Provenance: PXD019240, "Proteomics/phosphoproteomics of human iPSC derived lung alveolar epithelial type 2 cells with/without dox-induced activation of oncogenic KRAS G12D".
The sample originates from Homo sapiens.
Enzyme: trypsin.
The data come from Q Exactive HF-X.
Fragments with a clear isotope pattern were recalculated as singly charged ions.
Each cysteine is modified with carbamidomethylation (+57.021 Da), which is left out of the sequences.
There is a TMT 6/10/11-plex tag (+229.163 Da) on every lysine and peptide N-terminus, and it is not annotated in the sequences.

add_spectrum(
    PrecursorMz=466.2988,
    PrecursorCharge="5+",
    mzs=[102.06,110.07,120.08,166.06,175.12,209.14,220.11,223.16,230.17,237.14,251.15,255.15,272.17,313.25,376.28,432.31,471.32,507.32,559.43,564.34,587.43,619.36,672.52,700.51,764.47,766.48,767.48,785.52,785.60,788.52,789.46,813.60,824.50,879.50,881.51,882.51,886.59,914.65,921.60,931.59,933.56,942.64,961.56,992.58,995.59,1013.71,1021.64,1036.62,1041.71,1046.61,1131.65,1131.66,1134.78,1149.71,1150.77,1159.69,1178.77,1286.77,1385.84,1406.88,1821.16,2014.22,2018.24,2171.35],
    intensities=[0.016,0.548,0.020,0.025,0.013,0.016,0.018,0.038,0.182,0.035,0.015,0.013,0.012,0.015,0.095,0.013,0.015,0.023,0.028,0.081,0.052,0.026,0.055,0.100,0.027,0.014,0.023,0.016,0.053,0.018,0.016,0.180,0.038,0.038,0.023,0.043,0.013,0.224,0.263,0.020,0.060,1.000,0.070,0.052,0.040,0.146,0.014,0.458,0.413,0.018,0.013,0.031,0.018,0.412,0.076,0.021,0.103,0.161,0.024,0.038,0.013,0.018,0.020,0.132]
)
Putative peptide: KILEVHIDKGMK (very strong, 98%)
Mods: only the fixed ones
Error: -0.2 ppm
Protein: DnaJ homolog subfamily A member 1 (DNAJA1, P31689)
Taxon: Homo sapiens
Measured neutral mass: 2326.458 Da
Residues whose order the peaks leave open: none
Ions assigned: 942.64 is b4, 110.07 is immonium H, 1036.62 is y5, 1041.71 is b5, 1149.71 is y6, 921.60 is y4, 914.65 is a4, 230.17 is whole tag, 813.60 is b3, 1286.77 is y7, 1013.71 is a5, 1178.77 is b6, 700.51 is b2, 376.28 is y1, 564.34 is y3, 1150.77 is a6, 672.52 is a2, 785.60 is a3, 587.43 is b1, 223.16 is int(HI-28), 1406.88 is b8, 237.14 is int(VH), 559.43 is a1, 1385.84 is y8, 507.32 is y2, 209.14 is int(VH-28), 102.06 is immonium E, 251.15 is int(HI), 1821.16 is b10